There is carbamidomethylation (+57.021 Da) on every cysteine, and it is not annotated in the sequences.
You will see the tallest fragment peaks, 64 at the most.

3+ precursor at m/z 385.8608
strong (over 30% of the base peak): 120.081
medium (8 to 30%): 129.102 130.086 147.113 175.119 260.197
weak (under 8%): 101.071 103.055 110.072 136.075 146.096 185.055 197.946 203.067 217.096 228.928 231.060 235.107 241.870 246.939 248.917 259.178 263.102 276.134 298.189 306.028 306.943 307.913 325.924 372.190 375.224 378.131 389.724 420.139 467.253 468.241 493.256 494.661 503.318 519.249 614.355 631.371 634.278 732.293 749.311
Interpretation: FDDFQKDLK (99%)
Modifications: none
Molecular formula: C53H78N12O17
Calculated mass: 1154.5608 Da
Explained intensity: 70%
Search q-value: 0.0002
Protein: Spectrin alpha chain, non-erythrocytic 1 (SPTAN1, Q13813)
Observed mass: 1154.561 Da
Peak identities: 120.08 imm. F | 129.10 y1-H2O | 260.20 y2 | 147.11 y1 | 130.09 y1-NH3 | 235.11 a2 | 375.22 y3 | 276.13 int. FQ | 231.06 int. DD | 614.36 y5-NH3 | 203.07 int. DD-CO | 378.13 b3 | 263.10 b2 | 503.32 y4 | 101.07 imm. Q | 389.72 y6 2+ | 631.37 y5 | 372.19 int. QKD

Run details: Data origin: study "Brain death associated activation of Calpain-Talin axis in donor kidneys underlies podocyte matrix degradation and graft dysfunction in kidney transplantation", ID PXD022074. The sample comes from Homo sapiens. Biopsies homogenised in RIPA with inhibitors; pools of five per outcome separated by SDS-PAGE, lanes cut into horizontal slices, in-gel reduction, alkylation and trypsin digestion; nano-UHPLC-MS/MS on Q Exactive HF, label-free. Peptides were generated by digestion with trypsin. The peptides were measured on Q Exactive HF.